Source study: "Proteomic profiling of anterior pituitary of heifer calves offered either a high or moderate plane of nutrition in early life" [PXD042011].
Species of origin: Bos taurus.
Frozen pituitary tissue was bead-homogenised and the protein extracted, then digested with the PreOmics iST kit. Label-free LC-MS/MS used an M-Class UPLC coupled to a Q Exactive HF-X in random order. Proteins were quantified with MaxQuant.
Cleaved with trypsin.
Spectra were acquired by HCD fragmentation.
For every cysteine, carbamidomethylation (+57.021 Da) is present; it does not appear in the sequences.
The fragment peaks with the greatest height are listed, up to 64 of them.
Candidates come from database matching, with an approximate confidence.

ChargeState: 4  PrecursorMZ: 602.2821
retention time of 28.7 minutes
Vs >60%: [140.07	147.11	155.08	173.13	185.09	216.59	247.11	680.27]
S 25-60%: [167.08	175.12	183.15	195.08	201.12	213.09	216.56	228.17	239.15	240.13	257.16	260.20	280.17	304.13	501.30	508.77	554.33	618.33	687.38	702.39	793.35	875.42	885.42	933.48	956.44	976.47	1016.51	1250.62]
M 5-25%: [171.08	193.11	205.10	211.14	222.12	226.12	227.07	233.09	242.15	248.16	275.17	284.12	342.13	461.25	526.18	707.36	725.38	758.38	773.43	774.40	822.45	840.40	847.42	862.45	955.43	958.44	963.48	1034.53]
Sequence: (pyro)-QTEDSLANEHDHLASKEEELK
Match probability: 0.90
Molecular formula: C100H156N28O41; Backbone bonds with an ion: 7 of 20; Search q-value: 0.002; Protein match: Kinectin 1 (KTN1, A0AAA9SFW6); Organism: Bos taurus; Order not shown by the fragments: Q1-T2, D4-L6, A7-L13, S15-E19
What each peak is: 147.11 (y1), 260.20 (y2), 862.45 (y7), 933.48 (y8), 875.42 (y15^2), 213.09 (b2), 342.13 (b3), 195.08 (b2-H2O), 526.18 (b5-H2O), 185.09 (a2)